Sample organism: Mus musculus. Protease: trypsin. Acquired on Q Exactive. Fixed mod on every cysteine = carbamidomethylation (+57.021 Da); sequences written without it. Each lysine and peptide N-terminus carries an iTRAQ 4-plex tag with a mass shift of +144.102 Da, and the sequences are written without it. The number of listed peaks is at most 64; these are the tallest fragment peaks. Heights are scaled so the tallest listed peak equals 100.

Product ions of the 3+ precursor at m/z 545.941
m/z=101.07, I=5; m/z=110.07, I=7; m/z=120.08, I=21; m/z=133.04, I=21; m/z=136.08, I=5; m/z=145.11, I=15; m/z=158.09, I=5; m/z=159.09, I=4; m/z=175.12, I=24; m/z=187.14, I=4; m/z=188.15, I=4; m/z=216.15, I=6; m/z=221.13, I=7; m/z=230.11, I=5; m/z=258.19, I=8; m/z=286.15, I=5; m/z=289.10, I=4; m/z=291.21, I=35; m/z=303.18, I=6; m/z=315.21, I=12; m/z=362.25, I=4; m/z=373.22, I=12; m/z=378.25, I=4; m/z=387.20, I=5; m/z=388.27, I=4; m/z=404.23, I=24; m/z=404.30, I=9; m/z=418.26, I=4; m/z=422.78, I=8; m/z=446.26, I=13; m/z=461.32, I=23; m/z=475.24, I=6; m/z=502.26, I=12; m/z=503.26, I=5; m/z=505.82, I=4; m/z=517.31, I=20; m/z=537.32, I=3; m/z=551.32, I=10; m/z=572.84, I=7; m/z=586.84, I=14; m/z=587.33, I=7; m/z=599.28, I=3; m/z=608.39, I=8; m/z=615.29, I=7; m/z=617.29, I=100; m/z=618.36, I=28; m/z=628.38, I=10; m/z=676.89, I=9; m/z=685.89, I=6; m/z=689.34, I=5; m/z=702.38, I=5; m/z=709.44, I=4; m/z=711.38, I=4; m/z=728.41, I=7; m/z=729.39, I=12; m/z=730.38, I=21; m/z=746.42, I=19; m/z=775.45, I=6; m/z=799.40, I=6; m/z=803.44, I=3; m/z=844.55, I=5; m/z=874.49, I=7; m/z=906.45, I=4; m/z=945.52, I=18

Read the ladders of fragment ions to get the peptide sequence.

Precursor m/z 545.941, charge 3+, neutral mass 1634.801 Da.

y series read C-terminus first; origin at water plus a proton (19.018):
y1 175.12: +156.10 = R
y2 303.18: +128.06 = Q
y3 404.23: +101.05 = T
y4 517.31: +113.08 = L/I
y5 618.36: +101.05 = T
y6 746.42: +128.06 = Q
y7 906.45: +160.03 = C(+57.02)
Final y -> MH+: 729.36 = an open gap

b series | from N-terminus | start H+ (1.007):
b1 258.19: +257.18 = L/I with the terminal +144.10
b2 373.22: +115.03 = D
b3 502.26: +129.04 = E
b4 617.29: +115.03 = D
b5 730.38: +113.09 = L/I

With a calculated mass of 1634.806 Da, LDEDLCQTLTQR is the matched peptide. The mass differences alone cannot distinguish L from I.

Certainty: 0.99
Peak labels:
imm. Q: 101.07
imm. C(cam): 133.04
intact tag: 145.11
y_1-NH3: 158.09
y_1: 175.12
int. QT: 230.11
b_1: 258.19
y_2-NH3: 286.15
int. CQ: 289.10
y_2: 303.18
b_2: 373.22
y_3-NH3: 387.20
y_3: 404.23
b_3: 502.26
y_4: 517.31
b_4-H2O: 599.28
b_4: 617.29
y_5: 618.36
a_5: 702.38
y_6-H2O: 728.41
y_6-NH3: 729.39
b_5: 730.38
y_6: 746.42
y_7: 906.45